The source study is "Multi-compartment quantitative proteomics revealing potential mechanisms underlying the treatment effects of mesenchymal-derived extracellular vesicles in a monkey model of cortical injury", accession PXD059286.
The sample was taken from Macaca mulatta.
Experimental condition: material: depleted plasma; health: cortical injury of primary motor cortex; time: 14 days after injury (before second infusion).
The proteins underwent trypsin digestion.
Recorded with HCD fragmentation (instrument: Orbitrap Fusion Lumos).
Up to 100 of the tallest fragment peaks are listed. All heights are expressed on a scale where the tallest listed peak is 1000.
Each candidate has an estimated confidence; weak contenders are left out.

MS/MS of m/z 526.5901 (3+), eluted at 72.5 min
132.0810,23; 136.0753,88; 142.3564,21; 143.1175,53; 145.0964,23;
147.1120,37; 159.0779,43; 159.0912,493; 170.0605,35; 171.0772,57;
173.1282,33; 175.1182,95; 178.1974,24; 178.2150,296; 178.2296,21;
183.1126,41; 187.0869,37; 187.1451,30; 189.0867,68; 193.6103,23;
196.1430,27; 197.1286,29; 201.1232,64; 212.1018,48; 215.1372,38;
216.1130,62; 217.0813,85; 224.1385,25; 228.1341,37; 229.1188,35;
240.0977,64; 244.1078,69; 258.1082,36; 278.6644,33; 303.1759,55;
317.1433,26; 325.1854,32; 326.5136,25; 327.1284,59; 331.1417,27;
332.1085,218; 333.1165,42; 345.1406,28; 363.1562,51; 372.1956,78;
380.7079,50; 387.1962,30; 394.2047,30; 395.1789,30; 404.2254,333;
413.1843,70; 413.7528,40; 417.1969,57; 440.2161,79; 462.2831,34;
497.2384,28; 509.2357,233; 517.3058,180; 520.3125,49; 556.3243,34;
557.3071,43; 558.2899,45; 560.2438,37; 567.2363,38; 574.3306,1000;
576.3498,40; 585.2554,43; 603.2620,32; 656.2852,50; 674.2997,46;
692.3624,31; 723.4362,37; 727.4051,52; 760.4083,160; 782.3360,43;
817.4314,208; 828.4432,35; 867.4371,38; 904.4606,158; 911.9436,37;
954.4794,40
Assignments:
y1 +R	175.1182
y2 +Q	303.1759
y3 +T	404.2254
y4 +L	517.3058
y5 +G	574.3306
y6 +W	760.4083
y6 2+	380.7079
y7 +G	817.4314
y8 +S	904.4606
b2 +TD	217.0813
b3 +D	332.1085
b6 +IGT	603.2620
b7 +A	674.2997
y3-NH3	387.1962
y3-H2O 2+	193.6103
y5-H2O	556.3243
y5-NH3	557.3071
y5-H2O 2+	278.6644
y6-NH3 2+	372.1956
y11-H2O 2+	558.2899
b6-H2O	585.2554
b7-H2O	656.2852
a2	189.0867
GT internal	159.0779
LT-CO internal	187.1451
LT-H2O internal	197.1286
DI-CO internal	201.1232
LT internal	215.1372
GW-CO internal	216.1130
DI internal	229.1188
GW internal	244.1078
GTAS internal	317.1433
SGW internal	331.1417
W immonium	159.0912
Sequence: TDDIGTASGWGLTQR (0.99)
Modifications: none | Share of listed intensity explained: 63% | Measured neutral mass: 1576.748 Da | Stretches of unproven order: T1-D2, I4-T6